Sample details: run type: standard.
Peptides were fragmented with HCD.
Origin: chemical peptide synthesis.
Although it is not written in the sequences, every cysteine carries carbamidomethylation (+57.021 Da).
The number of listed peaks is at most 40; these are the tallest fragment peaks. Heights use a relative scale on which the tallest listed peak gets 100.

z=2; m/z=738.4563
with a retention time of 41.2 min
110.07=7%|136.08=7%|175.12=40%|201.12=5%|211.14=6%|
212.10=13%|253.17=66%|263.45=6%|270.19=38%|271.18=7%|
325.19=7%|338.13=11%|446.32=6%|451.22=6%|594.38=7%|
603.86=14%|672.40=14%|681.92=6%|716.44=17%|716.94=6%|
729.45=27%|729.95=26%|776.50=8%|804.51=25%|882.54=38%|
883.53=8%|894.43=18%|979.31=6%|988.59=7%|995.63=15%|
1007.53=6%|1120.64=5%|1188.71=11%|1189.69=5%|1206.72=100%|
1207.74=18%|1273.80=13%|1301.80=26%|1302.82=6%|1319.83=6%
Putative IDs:
- IRPNLPIPSTVLR (confidence 0.99)
Monoisotopic mass: 1474.8984 Da
Bond coverage: 8 of 12
Observed mass: 1474.898 Da
Stretches of unproven order: P3-N4, P6-I7, P8-S9, T10-V11
Peak identities: y1+ at 175.12, y6+ at 672.40, y8+ at 882.54, y9+ at 995.63, y11+ at 1206.72, y11++ at 603.86, y12++ at 681.92, b2+ at 270.19, b5+ at 594.38, b7+ at 804.51, b9+ at 988.59, b11+ at 1188.71, b12+ at 1301.80, y2-NH3+ at 271.18, y11-NH3+ at 1189.69, b2-NH3+ at 253.17, a12+ at 1273.80, precursor-H2O++ at 729.45, precursor-NH3++ at 729.95, internal TV at 201.12, internal LP at 211.14, internal PN at 212.10, internal PNL at 325.19